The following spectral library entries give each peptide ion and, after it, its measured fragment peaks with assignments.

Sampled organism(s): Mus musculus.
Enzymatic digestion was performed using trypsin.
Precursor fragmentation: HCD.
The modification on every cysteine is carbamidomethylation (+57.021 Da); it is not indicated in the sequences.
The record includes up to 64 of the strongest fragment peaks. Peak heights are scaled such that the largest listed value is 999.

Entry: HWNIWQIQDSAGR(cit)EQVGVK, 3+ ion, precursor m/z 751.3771
101.071	318	Q immonium
110.072	195	H immonium
129.102	170	y1-H2O
130.065	213	?
130.086	190	y1-NH3
147.113	340	y1
159.092	749	W immonium
187.087	162	?
187.144	91	?
197.128	73	?
198.087	66	?
203.066	75	DS internal
213.911	61	?
225.123	71	?
227.066	87	?
242.150	230	QI internal
244.093	184	QD internal
296.150	107	a2
298.118	96	?
301.130	62	WN internal
303.203	385	y3
305.576	96	?
313.114	101	QDS-H2O internal
315.145	189	WQ internal
324.145	367	b2
331.125	79	QDS internal
357.177	117	IQD internal
369.179	332	b5^2
387.203	89	?
402.271	189	y4
414.213	72	WNI internal
420.178	177	b3-H2O
433.208	107	b6^2
438.189	186	b3
523.278	161	a4
530.327	161	y5
551.272	999	b4
659.372	422	y6
693.362	66	?
709.358	112	a5
736.354	100	?
737.352	424	b5
778.371	144	?
780.406	76	?
830.473	162	?
856.452	210	y8-NH3
865.410	786	b6
873.479	223	y8
901.509	66	?
927.486	68	y9-NH3
944.516	122	y9
950.498	71	a7
961.473	66	b7-NH3
978.494	276	b7
988.541	120	?
1014.518	71	y10-NH3
1031.548	104	y10
1098.540	81	?
1103.570	144	?
1106.554	63	b8
1129.545	137	y11-NH3
1146.574	120	y11
1214.613	66	?
1257.603	74	y12-NH3
P(correct): 90%

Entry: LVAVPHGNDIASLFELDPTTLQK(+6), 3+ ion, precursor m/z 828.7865
103.022	77	?
118.998	68	?
120.081	648	F immonium
129.102	75	?
135.122	55	y1-H2O
136.076	74	?
136.106	95	y1-NH3
153.133	139	y1
173.128	90	SL-CO internal
178.053	58	?
181.097	53	PT-H2O internal
185.165	439	a2
197.128	51	VP internal
199.108	64	PT internal
201.123	129	SL internal
213.160	289	b2
215.139	84	TL internal
233.164	67	?
242.150	54	LQ internal
249.123	143	FE-CO internal
263.180	84	y2-H2O
264.133	56	?
264.164	127	y2-NH3
277.118	299	FE internal
281.191	137	y2
282.145	105	?
284.197	217	b3
300.155	64	DIA internal
305.563	165	?
347.215	71	y6^2
390.202	70	LFE internal
394.276	116	y3
413.239	55	PTTL internal
494.781	62	?
495.323	113	y4
505.229	55	FELD internal
510.256	61	?
521.210	96	PHGND internal
529.777	55	?
541.298	78	PTTLQ internal
578.808	87	b12-H2O^2
634.291	85	PHGNDI internal
675.410	57	y6-H2O
691.315	51	?
693.424	999	y6
705.328	87	?
774.353	102	?
792.362	58	?
804.399	50	?
808.450	351	y7
875.436	63	?
903.461	111	b9
921.533	263	y8
944.457	98	?
959.010	114	?
1016.552	86	b10
1050.573	193	y9
1087.594	98	b11
1156.611	229	b12-H2O
1174.625	148	b12
1181.562	51	?
1197.643	205	y10
1270.697	53	?
1287.700	103	b13
P(correct): 99%

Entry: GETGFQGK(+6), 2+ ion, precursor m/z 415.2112
101.071	287	Q immonium
102.056	248	E immonium
110.072	288	?
112.051	60	?
113.071	64	?
115.087	53	?
120.081	507	F immonium
124.039	151	?
127.087	57	?
129.066	192	?
129.102	296	?
130.086	85	?
131.082	56	?
135.122	363	y1-H2O
136.076	63	?
136.106	104	y1-NH3
141.066	736	?
143.118	175	?
147.113	103	?
153.133	143	y1
158.092	61	?
159.077	999	a2
171.077	79	?
171.113	72	?
175.119	198	?
177.102	62	?
185.092	82	?
187.071	529	b2
210.155	479	y2
221.128	57	?
234.145	61	?
252.098	60	?
272.172	57	?
276.135	152	FQ internal
277.952	57	?
305.568	223	?
306.145	57	TGF internal
313.173	77	y6-H2O^2
320.203	149	y3-H2O
321.188	260	y3-NH3
323.171	56	?
337.956	65	?
338.213	232	y3
348.167	77	?
351.680	475	?
368.691	61	?
371.170	68	?
404.189	70	?
406.206	67	parent-H2O^2
429.552	57	?
450.244	53	?
485.283	249	y4
502.273	66	?
536.287	58	?
536.786	82	?
542.304	597	y5
551.301	75	?
589.304	67	?
622.338	84	?
625.339	62	y6-H2O
643.351	732	y6
643.824	57	?
679.361	99	?
702.354	70	?
P(correct): 99%